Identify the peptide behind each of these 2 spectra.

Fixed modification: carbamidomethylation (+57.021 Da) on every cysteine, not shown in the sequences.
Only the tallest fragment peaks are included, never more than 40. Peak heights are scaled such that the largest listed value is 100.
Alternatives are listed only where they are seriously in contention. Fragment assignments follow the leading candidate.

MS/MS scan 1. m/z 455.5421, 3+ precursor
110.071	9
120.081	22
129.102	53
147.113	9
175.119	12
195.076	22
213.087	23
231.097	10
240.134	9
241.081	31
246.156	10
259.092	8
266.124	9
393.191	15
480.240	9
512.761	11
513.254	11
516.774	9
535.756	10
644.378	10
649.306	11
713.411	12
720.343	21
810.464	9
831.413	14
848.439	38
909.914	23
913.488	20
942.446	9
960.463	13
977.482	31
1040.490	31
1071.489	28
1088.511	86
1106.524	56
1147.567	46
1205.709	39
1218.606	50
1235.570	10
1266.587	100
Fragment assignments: {"y1": 175.119, "a2": 231.097, "b2-H2O": 241.081, "y2": 246.156, "b2": 259.092, "y3": 393.191, "y8-H2O++": 480.240, "y5": 649.306, "y6": 720.343, "y7-NH3": 831.413, "y7": 848.439, "y8-CH4SO": 913.488, "y8-NH3": 960.463, "y8": 977.482, "y9-H2O": 1088.511, "y9": 1106.524, "y10": 1235.570}
Proposed peptide: EEEEKAQQM(ox)AR 99%

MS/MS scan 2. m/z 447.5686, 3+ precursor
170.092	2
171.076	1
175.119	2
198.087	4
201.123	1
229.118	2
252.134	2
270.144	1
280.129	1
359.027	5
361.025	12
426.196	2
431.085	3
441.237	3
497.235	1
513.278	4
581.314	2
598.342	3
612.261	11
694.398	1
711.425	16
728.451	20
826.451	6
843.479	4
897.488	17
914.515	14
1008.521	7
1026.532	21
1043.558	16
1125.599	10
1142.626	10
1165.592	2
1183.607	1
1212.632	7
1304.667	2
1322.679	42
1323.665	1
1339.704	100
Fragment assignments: {"a2": 171.076, "y1": 175.119, "VE-CO internal": 201.123, "VE internal": 229.118, "a3": 270.144, "b3-H2O": 280.129, "y9-H2O++": 513.278, "y5-NH3": 598.342, "y6-NH3": 711.425, "y6": 728.451, "y7-NH3": 826.451, "y7": 843.479, "y8-NH3": 897.488, "y8": 914.515, "y9-NH3": 1026.532, "y9": 1043.558, "y10-NH3": 1125.599, "y10": 1142.626, "y11-NH3": 1212.632}
Proposed peptide: (pyro)-QSVEADINGLRR 99%

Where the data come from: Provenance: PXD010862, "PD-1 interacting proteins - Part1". The sample was prepared from Mus musculus. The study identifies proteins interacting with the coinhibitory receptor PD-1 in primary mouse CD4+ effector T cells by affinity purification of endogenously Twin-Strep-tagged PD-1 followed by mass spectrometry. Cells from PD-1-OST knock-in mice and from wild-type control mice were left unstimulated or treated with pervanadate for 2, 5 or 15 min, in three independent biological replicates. Proteolysis: trypsin. Mass spectrometer: Orbitrap Fusion Lumos. The software merged each recognised isotope cluster into one peak at charge 1.